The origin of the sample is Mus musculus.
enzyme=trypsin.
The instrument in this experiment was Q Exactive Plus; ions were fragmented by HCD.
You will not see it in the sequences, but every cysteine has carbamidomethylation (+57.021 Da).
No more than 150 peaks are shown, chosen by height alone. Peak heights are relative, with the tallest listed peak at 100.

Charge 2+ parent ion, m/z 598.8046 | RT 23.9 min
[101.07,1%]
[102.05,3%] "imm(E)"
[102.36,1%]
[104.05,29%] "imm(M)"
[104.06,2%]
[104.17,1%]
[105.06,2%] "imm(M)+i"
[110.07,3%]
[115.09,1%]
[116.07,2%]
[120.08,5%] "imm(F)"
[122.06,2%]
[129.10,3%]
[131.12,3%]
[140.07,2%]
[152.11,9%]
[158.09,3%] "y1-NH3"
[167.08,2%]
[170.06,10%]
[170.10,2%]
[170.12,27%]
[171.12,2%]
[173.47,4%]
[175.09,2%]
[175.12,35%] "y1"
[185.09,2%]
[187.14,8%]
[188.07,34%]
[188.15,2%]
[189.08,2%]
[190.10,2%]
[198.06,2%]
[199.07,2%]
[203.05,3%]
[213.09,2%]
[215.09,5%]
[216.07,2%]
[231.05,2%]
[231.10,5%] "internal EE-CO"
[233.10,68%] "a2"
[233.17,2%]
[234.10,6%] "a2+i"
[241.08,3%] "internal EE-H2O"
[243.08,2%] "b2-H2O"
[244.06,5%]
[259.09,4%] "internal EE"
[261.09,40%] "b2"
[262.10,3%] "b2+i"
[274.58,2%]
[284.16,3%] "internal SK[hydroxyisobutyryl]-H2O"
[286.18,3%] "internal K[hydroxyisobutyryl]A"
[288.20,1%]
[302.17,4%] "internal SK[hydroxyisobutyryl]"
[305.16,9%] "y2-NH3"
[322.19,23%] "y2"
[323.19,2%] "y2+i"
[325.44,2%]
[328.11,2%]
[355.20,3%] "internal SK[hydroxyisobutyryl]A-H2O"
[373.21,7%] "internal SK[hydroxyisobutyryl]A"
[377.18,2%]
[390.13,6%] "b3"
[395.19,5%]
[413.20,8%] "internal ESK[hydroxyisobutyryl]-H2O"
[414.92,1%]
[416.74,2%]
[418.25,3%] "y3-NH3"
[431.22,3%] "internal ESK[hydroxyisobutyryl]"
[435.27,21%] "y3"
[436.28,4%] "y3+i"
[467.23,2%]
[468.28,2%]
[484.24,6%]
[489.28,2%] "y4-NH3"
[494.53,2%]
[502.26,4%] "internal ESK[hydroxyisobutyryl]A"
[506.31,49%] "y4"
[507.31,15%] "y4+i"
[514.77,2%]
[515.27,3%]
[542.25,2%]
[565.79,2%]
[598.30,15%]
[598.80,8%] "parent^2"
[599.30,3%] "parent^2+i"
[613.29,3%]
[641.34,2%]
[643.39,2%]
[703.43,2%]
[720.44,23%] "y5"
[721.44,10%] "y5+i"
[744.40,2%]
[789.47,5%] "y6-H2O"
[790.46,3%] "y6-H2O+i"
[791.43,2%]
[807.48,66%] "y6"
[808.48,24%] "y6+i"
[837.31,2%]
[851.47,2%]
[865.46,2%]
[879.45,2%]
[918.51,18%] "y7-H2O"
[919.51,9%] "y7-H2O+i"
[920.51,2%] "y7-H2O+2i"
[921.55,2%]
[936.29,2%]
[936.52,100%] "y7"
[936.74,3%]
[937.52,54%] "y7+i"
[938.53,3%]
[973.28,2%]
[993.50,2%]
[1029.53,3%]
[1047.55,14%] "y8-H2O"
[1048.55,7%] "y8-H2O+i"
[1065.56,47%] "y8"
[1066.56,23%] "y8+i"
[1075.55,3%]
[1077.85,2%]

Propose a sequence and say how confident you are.
MEESK[hydroxyisobutyryl]ALFR 90%

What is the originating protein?
Guanine nucleotide-binding protein subunit alpha-11 (Gna11, P21278), residues 248 to 256 (not unique: other genes encoding it, 2).

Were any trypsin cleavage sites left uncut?
Missed sites: 0.

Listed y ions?
y1, y2, y3, y4, y5, y6, y7 and y8.